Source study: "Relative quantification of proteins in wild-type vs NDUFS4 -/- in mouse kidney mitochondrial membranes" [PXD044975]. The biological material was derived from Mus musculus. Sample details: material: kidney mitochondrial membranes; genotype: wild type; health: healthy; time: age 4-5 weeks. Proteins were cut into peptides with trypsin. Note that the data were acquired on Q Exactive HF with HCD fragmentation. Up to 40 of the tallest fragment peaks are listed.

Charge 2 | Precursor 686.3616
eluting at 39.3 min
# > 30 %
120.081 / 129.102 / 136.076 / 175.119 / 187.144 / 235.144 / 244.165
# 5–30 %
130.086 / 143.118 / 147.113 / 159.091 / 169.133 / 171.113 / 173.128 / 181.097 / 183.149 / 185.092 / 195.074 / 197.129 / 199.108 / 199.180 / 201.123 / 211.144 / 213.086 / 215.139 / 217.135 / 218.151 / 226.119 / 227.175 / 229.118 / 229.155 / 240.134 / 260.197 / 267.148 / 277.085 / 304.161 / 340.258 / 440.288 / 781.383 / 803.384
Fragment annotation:
147.113,y1
244.165,y2
440.288,y4
277.085,b2
129.102,y1-18
130.086,y1-17
213.086,b2-64
Candidates, best first:
1. M[Oxidation]EGSIEVGIPVPK - 55%
2. something unlisted - 45%